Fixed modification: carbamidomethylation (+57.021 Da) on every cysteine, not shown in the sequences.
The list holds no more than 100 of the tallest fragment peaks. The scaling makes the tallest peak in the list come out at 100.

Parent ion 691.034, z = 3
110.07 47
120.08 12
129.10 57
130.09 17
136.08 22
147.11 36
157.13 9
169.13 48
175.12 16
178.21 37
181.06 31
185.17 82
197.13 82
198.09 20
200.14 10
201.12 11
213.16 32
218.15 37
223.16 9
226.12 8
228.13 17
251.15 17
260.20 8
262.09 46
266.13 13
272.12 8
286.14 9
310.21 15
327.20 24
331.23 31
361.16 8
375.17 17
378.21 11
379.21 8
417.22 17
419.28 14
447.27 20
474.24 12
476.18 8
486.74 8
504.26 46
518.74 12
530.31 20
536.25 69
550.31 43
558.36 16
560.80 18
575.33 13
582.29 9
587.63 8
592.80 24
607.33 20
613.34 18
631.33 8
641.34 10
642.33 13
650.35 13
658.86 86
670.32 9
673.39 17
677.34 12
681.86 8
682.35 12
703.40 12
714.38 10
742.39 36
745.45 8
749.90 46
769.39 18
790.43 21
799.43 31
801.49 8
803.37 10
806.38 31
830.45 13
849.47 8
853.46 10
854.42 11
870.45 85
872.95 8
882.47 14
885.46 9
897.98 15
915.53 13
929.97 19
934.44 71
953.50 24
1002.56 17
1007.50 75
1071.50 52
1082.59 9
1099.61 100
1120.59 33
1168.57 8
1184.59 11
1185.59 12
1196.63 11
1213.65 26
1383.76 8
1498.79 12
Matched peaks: 129.10 [y(1)-H2O+]; 130.09 [y(1)-NH3+]; 147.11 [y(1)+]; 185.17 [a(2)+]; 200.14 [y(2)-H2O+]; 201.12 [y(2)-NH3+]; 213.16 [b(2)+]; 218.15 [y(2)+]; 272.12 [VN[Deamidated]G internal]; 286.14 [N[Deamidated]GL internal]; 327.20 [b(3)+]; 331.23 [y(3)+]; 361.16 [NM[Oxidation]V internal]; 375.17 [LNM[Oxidation] internal]; 474.24 [b(4)+]; 476.18 [NM[Oxidation]VN[Deamidated] internal]; 550.31 [y(10)++]; 558.36 [y(5)+]; 607.33 [y(11)++]; 670.32 [PSNKDQ internal]; 673.39 [y(6)+]; 749.90 [y(14)++]; 790.43 [y(15)-H2O++]; 799.43 [y(15)++]; 801.49 [y(7)+]; 872.95 [y(16)++]; 897.98 [y(17)-CH4SO++]; 915.53 [y(8)+]; 929.97 [y(17)++]; 1002.56 [y(9)+]; 1082.59 [y(10)-NH3+]; 1099.61 [y(10)+]; 1196.63 [y(11)-NH3+]; 1213.65 [y(11)+]; 1383.76 [y(13)+]; 1498.79 [y(14)+]
ID: VLNM[Oxidation]VN[Deamidated]GLNPSNKDQVLAK 99%
Elemental formula: C88H151N25O30S; Calculated monoisotopic mass: 2070.0779 Da; Matched intensity: 36%; Bond coverage: 15 of 18

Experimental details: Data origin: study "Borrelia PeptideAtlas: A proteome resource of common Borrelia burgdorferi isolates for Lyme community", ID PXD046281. The sample analysed here came from Borreliella burgdorferi. Sample details: run type: fraction series; strain: B31-5A4; extract: total proteome, high pH reversed-phase fractionation; fraction: fraction 14.